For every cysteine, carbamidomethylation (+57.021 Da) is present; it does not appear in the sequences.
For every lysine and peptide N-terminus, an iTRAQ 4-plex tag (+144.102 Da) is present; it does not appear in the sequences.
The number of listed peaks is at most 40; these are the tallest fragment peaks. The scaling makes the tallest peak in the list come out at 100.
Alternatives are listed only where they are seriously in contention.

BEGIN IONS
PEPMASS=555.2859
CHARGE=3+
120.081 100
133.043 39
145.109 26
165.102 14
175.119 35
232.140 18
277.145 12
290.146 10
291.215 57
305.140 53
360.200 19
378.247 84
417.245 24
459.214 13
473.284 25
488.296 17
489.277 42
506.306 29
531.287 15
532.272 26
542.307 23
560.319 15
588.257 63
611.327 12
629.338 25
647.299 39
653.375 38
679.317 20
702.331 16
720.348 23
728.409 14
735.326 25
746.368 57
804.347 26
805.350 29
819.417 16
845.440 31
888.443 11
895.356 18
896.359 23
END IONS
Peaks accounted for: 175.12 -> y(1); 417.25 -> y(3); 532.27 -> y(4); 647.30 -> y(5); 746.37 -> y(6); 845.44 -> y(7); 232.14 -> b(1); 360.20 -> b(2); 473.28 -> b(3); 560.32 -> b(4); 720.35 -> b(5); 819.42 -> b(6); 542.31 -> b(4)-H2O; 702.33 -> b(5)-H2O; 133.04 -> C(cam) immonium; 145.11 -> whole tag
Suggested sequence: SQLSCVVVDDIER [0.99]
Formula: C66[13C]3H118N19[15N]O25S
Calculated mass: 1662.8369 Da
Mass error: -0.6 ppm
Explained intensity: 37%
Backbone bonds with an ion: 11 of 12
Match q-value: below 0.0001
Protein match: Vesicle-fusing ATPase (Nsf, P46460)
Protein positions: 595-607
Species: Mus musculus

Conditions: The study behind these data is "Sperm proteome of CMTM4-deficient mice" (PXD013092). Sample origin: Mus musculus. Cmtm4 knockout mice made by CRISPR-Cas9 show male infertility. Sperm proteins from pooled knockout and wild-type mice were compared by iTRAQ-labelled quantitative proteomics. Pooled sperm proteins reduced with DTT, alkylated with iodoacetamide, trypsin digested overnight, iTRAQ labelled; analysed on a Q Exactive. Sample conditions: material: sperm; itraq mix: Cmtm4 knockout and wild type. Proteolysis: trypsin. Mass spectrometer used: Q Exactive.